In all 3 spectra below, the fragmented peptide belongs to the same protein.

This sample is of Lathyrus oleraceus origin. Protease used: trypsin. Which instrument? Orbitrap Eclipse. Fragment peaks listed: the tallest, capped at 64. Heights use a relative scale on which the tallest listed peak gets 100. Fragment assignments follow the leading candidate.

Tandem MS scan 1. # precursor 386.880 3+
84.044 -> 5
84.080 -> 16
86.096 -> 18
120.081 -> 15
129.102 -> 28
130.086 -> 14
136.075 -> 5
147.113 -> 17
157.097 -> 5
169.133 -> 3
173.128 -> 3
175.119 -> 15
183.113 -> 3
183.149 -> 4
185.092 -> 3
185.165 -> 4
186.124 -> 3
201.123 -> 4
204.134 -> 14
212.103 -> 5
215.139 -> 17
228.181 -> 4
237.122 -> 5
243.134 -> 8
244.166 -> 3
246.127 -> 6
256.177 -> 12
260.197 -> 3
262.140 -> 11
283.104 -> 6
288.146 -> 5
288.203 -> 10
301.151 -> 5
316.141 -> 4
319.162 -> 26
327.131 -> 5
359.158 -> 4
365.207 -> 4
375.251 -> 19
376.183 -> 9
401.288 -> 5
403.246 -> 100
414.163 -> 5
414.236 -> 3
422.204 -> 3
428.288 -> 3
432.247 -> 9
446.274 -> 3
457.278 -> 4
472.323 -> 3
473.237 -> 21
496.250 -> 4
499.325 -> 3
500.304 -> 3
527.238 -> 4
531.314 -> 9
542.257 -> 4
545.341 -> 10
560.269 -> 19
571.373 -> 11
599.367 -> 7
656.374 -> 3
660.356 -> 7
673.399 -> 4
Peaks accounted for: 147.11 y1 +K, 262.14 y2 +D, 376.18 y3 +N, 473.24 y4 +P, 237.12 y4(2+), 560.27 y5 +S, 256.18 b2 +RV, 403.25 b3 +F, 500.30 b4 +P, 599.37 b5 +V, 129.10 y1-18, 130.09 y1-17, 359.16 y3-17, 542.26 y5-18, 120.08 b2-17(2+), 228.18 a2, 375.25 a3, 571.37 a5, 157.10 internal SP-28, 185.09 internal SP, 212.10 internal PN, 327.13 internal PND, 414.16 internal SPND, 84.08 imm. K-17
Proposed peptides:
  RVFPVSPNDK, probability 99%

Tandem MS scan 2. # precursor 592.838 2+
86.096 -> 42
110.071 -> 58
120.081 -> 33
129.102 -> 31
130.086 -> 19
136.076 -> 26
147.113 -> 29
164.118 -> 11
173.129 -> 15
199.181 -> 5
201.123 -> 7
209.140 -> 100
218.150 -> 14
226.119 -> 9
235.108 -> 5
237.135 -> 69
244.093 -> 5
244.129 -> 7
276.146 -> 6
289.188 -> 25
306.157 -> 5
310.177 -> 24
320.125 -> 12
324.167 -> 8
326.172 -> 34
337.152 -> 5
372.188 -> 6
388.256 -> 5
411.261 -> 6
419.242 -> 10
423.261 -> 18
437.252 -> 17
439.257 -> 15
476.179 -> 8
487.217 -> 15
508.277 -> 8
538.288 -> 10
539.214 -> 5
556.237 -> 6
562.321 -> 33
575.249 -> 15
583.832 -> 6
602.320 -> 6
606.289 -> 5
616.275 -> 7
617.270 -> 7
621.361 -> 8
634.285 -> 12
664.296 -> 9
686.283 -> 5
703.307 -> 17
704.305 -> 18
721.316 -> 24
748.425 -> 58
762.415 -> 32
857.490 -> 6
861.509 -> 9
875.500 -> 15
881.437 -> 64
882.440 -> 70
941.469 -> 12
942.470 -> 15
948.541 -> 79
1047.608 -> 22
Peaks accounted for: 147.11 y1 +K, 310.18 y2 +Y, 423.26 y3 +L, 538.29 y4 +D, 748.43 y6 +PL, 861.51 y7 +L, 948.54 y8 +S, 1047.61 y9 +V, 237.14 b2 +HV, 324.17 b3 +S, 437.25 b4 +L, 762.42 b7 +PLD, 875.50 b8 +L, 129.10 y1-18, 130.09 y1-17, 306.16 b3-18, 419.24 b4-18, 857.49 b8-18, 209.14 a2, 583.83 p-18(2+), 173.13 internal SL-28, 201.12 internal SL, 326.17 internal PLD, 411.26 internal SLPL, 439.26 internal LPLD, 602.32 internal PLDLY, 86.10 imm. L/I, 110.07 imm. H, 136.08 imm. Y
Proposed peptides:
  HVSLPLDLYK, probability 99%

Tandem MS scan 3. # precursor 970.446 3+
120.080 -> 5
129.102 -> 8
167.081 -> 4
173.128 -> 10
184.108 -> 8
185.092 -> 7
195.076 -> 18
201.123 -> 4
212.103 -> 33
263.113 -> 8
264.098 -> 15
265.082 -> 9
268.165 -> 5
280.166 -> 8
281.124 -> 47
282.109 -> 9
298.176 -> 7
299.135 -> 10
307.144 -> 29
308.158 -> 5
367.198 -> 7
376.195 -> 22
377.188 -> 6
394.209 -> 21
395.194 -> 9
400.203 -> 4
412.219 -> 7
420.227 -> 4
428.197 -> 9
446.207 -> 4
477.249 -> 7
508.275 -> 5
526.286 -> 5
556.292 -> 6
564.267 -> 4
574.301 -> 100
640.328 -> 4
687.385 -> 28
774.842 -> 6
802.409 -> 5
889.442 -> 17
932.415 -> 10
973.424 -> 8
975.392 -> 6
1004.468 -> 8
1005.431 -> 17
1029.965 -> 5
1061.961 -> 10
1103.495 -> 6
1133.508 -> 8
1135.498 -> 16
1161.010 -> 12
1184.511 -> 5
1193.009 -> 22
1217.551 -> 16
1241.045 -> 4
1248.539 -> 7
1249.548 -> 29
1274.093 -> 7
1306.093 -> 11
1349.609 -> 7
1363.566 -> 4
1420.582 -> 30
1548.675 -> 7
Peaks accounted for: 307.14 y2 +C[Carbamidomethyl]K, 420.23 y3 +L, 477.25 y4 +G, 574.30 y5 +P, 687.39 y6 +L, 802.41 y7 +D, 889.44 y8 +S, 1004.47 y9 +D, 1133.51 y10 +E, 1248.54 y11 +D, 1363.57 y12 +D, 1420.58 y13 +G, 1548.68 y14 +K, 774.84 y14(2+), 1005.43 y18(2+), 1061.96 y19(2+) +I, 1135.50 y20(2+) +F, 1193.01 y21(2+) +D, 1249.55 y22(2+) +I, 1306.09 y23(2+) +I, 1349.61 y24(2+) +S, 212.10 b2 +NP, 299.14 b3 +S, 412.22 b4 +I, 640.33 b6 +ID, 129.10 y1-18, 973.42 y18-64(2+), 1029.97 y19-64(2+), 1103.50 y20-64(2+), 1161.01 y21-64(2+), 1184.51 y21-17(2+), 1217.55 y22-64(2+), 1241.05 y22-17(2+), 1274.09 y23-64(2+), 195.08 b2-17, 281.12 b3-18, 282.11 b3-17, 394.21 b4-18, 395.19 b4-17, 508.28 b5-17, 184.11 a2, 167.08 internal PS-18, 173.13 internal SI-28, 185.09 internal PS, 201.12 internal SI, 268.17 internal LPG, 280.17 internal PSI-18, 298.18 internal PSI, 428.20 internal PGLC[Carbamidomethyl], 526.29 internal PSIID, 120.08 imm. F
Proposed peptides:
  NPSIIDFIM[Oxidation]ENAKGDDEDSDLPGLC[Carbamidomethyl]K, probability 99%

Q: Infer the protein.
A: ARC6 IMS domain-containing protein (KIW84_060142, A0A9D4W021, Pisum sativum).

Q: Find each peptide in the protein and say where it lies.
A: HVSLPLDLYK (84-93), NPSIIDFIMENAKGDDEDSDLPGLCK (440-465), RVFPVSPNDK (543-552).

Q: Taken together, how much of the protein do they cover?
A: Coverage 6% (46/794 residues).